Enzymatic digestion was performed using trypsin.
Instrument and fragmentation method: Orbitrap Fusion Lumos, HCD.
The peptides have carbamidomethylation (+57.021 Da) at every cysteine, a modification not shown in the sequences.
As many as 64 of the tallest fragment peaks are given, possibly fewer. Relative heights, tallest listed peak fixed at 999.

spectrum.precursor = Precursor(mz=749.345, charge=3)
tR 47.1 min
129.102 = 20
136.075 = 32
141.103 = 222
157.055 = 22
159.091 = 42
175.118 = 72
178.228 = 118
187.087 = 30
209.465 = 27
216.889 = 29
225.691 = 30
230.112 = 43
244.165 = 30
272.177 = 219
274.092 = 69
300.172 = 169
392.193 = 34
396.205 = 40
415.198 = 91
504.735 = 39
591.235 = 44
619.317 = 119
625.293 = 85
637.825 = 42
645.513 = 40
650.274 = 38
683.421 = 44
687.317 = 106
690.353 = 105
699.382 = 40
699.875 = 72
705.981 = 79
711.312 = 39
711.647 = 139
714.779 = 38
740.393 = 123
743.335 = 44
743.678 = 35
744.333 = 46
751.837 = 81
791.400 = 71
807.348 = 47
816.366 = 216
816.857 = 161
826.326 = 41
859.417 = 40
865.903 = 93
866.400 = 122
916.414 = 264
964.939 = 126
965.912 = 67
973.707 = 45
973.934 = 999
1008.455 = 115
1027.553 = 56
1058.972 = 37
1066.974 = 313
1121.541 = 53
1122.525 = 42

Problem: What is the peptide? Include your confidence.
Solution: IWDTVEEHDIGCTAGSGKDR
Certainty: 0.99

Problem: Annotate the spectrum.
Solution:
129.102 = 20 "?"
136.075 = 32 "?"
141.103 = 222 "?"
157.055 = 22 "?"
159.091 = 42 "imm. W"
175.118 = 72 "y1"
178.228 = 118 "?"
187.087 = 30 "?"
209.465 = 27 "?"
216.889 = 29 "?"
225.691 = 30 "?"
230.112 = 43 "int. TAG"
244.165 = 30 "?"
272.177 = 219 "a2"
274.092 = 69 "?"
300.172 = 169 "b2"
392.193 = 34 "?"
396.205 = 40 "y8^2"
415.198 = 91 "b3"
504.735 = 39 "y10^2"
591.235 = 44 "?"
619.317 = 119 "y6"
625.293 = 85 "?"
637.825 = 42 "?"
645.513 = 40 "?"
650.274 = 38 "?"
683.421 = 44 "?"
687.317 = 106 "y13^2"
690.353 = 105 "y7"
699.382 = 40 "?"
699.875 = 72 "?"
705.981 = 79 "?"
711.312 = 39 "?"
711.647 = 139 "y19^3"
714.779 = 38 "?"
740.393 = 123 "?"
743.335 = 44 "precursor-H2O^3"
743.678 = 35 "precursor-NH3^3"
744.333 = 46 "?"
751.837 = 81 "y14^2"
791.400 = 71 "y8"
807.348 = 47 "y15-H2O^2"
816.366 = 216 "y15^2"
816.857 = 161 "?"
826.326 = 41 "?"
859.417 = 40 "?"
865.903 = 93 "y16^2"
866.400 = 122 "y16^2 M+1"
916.414 = 264 "y17^2"
964.939 = 126 "y18-H2O^2"
965.912 = 67 "?"
973.707 = 45 "?"
973.934 = 999 "y18^2"
1008.455 = 115 "y10"
1027.553 = 56 "?"
1058.972 = 37 "?"
1066.974 = 313 "y19^2"
1121.541 = 53 "y11"
1122.525 = 42 "?"